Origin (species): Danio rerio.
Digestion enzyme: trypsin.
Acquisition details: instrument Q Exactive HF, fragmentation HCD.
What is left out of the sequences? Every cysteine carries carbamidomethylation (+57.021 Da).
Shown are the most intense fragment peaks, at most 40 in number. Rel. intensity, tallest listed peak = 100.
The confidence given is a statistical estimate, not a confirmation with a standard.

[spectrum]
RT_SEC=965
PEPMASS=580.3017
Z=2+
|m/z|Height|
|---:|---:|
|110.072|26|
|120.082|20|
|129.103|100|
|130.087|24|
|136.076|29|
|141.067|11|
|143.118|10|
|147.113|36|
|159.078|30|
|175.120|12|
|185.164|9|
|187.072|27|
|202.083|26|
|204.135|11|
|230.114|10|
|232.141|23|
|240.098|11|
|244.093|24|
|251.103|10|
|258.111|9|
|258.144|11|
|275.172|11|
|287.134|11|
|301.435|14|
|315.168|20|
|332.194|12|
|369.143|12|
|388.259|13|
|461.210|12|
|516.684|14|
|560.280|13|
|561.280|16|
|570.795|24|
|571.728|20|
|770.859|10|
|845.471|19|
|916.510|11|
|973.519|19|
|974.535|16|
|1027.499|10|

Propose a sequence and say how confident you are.
GEGADQTLLQK
Match confidence: very high

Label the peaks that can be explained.
y1 at 147.11; y2 at 275.17; y3 at 388.26; y7 at 845.47; y8 at 916.51; y9 at 973.52; b2 at 187.07; b3 at 244.09; y1-H2O at 129.10; y1-NH3 at 130.09; y2-NH3 at 258.14; a2 at 159.08; int(EGA-H2O) at 240.10; int(EGA) at 258.11